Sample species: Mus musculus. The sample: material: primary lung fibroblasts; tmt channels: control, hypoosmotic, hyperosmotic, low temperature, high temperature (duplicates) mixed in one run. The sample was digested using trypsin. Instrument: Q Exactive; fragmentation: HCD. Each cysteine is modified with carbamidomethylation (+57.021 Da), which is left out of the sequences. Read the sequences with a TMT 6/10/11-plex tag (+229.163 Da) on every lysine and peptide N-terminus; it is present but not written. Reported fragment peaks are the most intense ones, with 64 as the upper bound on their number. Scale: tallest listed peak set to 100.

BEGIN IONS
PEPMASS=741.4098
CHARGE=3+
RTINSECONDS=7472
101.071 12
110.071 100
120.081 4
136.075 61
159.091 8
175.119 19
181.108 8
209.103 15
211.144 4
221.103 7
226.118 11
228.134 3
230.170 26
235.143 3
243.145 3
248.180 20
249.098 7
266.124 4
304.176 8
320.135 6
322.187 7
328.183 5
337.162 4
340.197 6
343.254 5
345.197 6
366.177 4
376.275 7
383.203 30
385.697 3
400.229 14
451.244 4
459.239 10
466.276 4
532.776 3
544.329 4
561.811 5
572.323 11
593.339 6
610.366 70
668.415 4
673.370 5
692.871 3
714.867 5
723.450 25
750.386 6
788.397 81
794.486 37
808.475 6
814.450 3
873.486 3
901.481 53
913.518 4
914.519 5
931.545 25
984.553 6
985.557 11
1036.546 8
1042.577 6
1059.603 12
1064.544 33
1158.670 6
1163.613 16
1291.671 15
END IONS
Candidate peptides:
1) DNLTDLYVQHAIPLPQR 0.99
Bond coverage: 14 of 16 | Measured neutral mass: 2221.208 Da
Explained peaks: y1 at 175.119, y3 at 400.229, y5 at 610.366, y6 at 723.450, y7 at 794.486, y8 at 931.545, y8++ at 466.276, y9 at 1059.603, y10 at 1158.670, b1 at 345.197, b2 at 459.239, b3 at 572.323, b4 at 673.370, b5 at 788.397, b6 at 901.481, b7 at 1064.544, b8 at 1163.613, b9 at 1291.671, b10++ at 714.867, b11++ at 750.386, y3-NH3 at 383.203, y5-NH3 at 593.339, y8-NH3 at 914.519, y9-NH3 at 1042.577, y15-H2O++ at 873.486, a3 at 544.329, a7 at 1036.546, HA-CO internal at 181.108, HA internal at 209.103, IP internal at 211.144, PQ internal at 226.118, NL internal at 228.134, QH internal at 266.124, HAI internal at 322.187, QHA internal at 337.162, Imm-Q at 101.071, Imm-H at 110.071, Imm-Y at 136.075, whole tag at 230.170